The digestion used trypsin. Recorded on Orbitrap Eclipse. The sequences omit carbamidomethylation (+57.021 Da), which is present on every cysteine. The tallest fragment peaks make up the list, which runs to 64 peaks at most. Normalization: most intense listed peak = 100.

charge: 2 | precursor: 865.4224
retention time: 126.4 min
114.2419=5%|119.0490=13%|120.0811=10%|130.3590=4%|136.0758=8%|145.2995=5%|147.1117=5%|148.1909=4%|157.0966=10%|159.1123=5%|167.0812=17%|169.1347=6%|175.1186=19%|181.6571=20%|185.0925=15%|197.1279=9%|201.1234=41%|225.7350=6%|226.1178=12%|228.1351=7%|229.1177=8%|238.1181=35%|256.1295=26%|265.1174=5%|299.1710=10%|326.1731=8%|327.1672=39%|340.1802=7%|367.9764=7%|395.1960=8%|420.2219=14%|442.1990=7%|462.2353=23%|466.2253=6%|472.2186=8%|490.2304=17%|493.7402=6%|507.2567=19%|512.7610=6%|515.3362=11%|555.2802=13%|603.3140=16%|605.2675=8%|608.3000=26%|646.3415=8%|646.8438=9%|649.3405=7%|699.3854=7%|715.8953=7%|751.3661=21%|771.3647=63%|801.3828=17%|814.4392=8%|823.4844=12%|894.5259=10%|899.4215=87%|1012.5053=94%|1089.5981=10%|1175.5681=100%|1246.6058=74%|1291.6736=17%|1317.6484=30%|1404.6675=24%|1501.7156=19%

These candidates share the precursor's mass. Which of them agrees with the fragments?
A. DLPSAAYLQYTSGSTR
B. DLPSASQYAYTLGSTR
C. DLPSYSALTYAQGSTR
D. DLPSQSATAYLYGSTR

DLPSAAYLQYTSGSTR, listed as A.

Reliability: firm, 99%
Fragment ions:
- 136.08: imm Y
- 157.10: internal PS-CO
- 167.08: internal PS-H2O
- 175.12: y1+
- 185.09: internal PS
- 201.12: a2+
- 229.12: b2+
- 238.12: internal PSA-H2O
- 256.13: internal PSA
- 265.12: internal YT
- 326.17: b3+
- 327.17: internal PSAA
- 395.20: b4-H2O+
- 420.22: y4+
- 466.23: b5-H2O+
- 490.23: y5-NH3+
- 507.26: y5+
- 555.28: b6+
- 603.31: internal PSAAYL
- 608.30: y6+
- 751.37: y14++
- 771.36: y7+
- 899.42: y8+
- 1012.51: y9+
- 1175.57: y10+
- 1246.61: y11+
- 1317.65: y12+
- 1404.67: y13+
- 1501.72: y14+